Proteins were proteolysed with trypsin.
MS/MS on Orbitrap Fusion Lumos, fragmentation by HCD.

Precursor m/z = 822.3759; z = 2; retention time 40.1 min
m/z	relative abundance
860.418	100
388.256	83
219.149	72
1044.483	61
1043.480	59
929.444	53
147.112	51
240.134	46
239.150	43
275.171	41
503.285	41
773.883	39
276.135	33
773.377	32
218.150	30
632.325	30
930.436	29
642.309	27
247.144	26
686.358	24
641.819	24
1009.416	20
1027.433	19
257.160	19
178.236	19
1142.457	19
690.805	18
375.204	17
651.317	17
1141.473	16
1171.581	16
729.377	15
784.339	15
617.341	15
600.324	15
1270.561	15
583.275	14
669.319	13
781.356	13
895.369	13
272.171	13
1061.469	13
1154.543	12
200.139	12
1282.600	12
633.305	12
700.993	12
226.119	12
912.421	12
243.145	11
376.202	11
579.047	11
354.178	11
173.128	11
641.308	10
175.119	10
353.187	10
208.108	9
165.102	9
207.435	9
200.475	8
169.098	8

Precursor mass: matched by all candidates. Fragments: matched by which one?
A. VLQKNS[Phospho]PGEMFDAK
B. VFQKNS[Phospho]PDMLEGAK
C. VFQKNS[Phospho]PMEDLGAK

C - VFQKNS[Phospho]PMEDLGAK.

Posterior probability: 0.99
Ion assignments: y1 147.112, y2-18 200.139, y2 218.150, a2 219.149, KN internal 243.145, b2 247.144, y3-18 257.160, y3 275.171, FQ internal 276.135, b3 375.204, y4 388.256, y5 503.285, b5 617.341, y6 632.325, b6-98 686.358, b6 784.339, y8 860.418, y9-98 929.444, b9 1141.473, y11-98 1171.581